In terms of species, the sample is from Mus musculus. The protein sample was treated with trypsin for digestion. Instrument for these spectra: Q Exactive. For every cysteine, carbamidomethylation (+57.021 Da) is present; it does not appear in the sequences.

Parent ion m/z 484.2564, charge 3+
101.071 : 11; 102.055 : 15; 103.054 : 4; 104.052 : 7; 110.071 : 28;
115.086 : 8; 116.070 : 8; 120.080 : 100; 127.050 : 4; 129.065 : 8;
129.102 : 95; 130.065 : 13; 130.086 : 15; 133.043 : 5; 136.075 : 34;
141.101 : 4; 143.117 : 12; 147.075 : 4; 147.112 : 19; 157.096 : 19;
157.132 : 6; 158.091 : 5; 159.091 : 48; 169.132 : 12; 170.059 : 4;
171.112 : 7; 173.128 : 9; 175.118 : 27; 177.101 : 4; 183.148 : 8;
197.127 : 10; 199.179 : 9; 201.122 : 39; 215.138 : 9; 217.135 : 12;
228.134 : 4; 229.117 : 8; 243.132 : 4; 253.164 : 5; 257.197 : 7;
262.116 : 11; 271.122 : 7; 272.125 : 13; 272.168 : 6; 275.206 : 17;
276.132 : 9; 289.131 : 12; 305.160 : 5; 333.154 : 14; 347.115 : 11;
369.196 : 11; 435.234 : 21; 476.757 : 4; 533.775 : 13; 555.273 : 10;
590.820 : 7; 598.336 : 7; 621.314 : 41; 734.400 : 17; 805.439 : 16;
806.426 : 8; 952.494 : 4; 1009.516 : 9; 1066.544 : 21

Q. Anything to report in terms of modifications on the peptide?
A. No, none.

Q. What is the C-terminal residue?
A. Lysine (K).

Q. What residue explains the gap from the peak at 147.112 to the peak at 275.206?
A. For a gap of 128.094, the match is lysine (K), with residue mass 128.095.

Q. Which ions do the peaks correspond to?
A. 120.08: imm(F) | 129.10: a2 | 130.09: y1-NH3 | 133.04: imm(C(cam)) | 143.12: IG-CO internal | 147.11: y1 | 157.10: b2 | 159.09: imm(W) | 171.11: IG internal | 201.12: DI-CO internal | 228.13: IGG internal | 229.12: DI internal | 257.20: y2-H2O | 262.12: GGF internal | 272.13: b3 | 275.21: y2 | 276.13: GFA internal | 289.13: CK internal | 333.15: GGFA internal | 347.12: WC internal | 435.23: y3 | 476.76: y7^2+ | 533.78: y9^2+ | 621.31: y4 | 734.40: y5 | 805.44: y6 | 952.49: y7 | 1009.52: y8 | 1066.54: y9

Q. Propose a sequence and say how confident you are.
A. VGDIGGFAIWCKK
Posterior probability: 99%
Other candidates: none found

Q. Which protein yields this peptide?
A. Multivesicular body subunit 12A (Mvb12a, Q78HU3), residues 135 to 147.

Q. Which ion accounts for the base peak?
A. Assignment for m/z 120.080: imm(F), i.e. the immonium ion of phenylalanine.